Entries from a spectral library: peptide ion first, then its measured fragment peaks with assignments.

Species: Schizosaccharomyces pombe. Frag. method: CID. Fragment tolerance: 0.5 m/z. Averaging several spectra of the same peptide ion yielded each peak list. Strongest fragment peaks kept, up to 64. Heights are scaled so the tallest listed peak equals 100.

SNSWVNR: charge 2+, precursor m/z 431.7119
175.10|3 = y1+; 185.00|6 = b2-NH3+; 202.00|16 = b2+; 203.00|2; 271.10|7;
289.20|15 = y2+ or b3+; 299.10|2; 307.90|3; 322.20|8; 331.00|3;
337.10|5; 338.20|2; 341.10|6; 342.10|6; 343.00|34;
344.10|7; 356.90|2; 359.40|3; 360.80|7; 362.00|3;
367.20|3; 370.10|2; 371.40|2; 373.30|2; 378.40|3;
379.30|2; 388.20|32 = y3+; 388.90|4; 395.10|2; 395.80|3;
397.00|3; 399.60|2; 400.00|4; 400.80|2; 405.30|16;
409.30|3; 410.30|2; 412.30|2; 413.20|8; 414.10|13;
415.20|6; 420.70|2; 422.80|100 = precursor-H2O++; 423.80|8; 425.10|2;
440.20|2; 447.20|2; 457.30|4; 458.20|5 = b4-NH3+; 475.40|3;
539.30|3; 556.10|2; 557.30|4; 558.80|2; 563.40|4;
574.20|29 = y4+ or b5+; 575.20|8; 635.20|2; 643.30|16 = y5-H2O+; 644.40|4;
661.40|35 = y5+; 662.40|7 = y5+ isotope; 671.30|2 = b6-NH3+; 676.20|3
Est. probability: 0.95